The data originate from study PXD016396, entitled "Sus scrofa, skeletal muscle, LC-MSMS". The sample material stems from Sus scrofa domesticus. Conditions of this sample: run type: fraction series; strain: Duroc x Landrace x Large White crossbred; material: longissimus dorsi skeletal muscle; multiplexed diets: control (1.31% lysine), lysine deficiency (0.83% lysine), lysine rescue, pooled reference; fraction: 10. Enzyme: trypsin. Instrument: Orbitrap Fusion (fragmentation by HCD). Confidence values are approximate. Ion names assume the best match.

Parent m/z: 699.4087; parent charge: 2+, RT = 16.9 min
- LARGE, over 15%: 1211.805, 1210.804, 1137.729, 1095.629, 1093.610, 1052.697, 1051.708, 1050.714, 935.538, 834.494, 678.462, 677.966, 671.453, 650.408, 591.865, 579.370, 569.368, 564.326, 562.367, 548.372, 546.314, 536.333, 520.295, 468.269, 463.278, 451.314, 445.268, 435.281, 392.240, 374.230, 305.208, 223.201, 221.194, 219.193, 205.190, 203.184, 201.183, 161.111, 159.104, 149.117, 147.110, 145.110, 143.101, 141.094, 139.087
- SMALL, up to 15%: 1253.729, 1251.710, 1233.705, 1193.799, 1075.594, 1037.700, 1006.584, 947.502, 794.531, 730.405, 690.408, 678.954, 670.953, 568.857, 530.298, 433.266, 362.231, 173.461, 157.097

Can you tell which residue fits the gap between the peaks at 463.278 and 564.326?
The gap is 101.048, which matches threonine (T), residue mass 101.048.

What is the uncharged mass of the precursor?
From (m/z − 1.00728) × 2 we get 1396.803 Da.

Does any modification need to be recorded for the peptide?
Yes. Modification list: an iTRAQ 8-plex tag on the N-terminus and an iTRAQ 8-plex tag on K8.

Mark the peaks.
  451.314 y1
  579.370 y2
  650.408 y3
  834.494 y5
  935.538 y6
  468.269 y6^2
  1006.584 y7
  392.240 b1
  463.278 b2
  564.326 b3
  947.502 b7
  445.268 b2-H2O
  546.314 b3-H2O
  730.405 b5-H2O
  435.281 a2
  536.333 a3
  690.408 prec-H2O^2
  305.208 tag ion

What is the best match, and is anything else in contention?
[iTRAQ8plex]-SATPSAQK[iTRAQ8plex] (99%)

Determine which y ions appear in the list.
y1, y2, y3, y5, y6 and y7.

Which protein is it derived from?
Titin (A0A8D0P1X1), residues 802 to 809; the same sequence is also encoded elsewhere (other genes: 31).

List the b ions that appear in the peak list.
b1, b2, b3 and b7.

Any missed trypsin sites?
None were missed.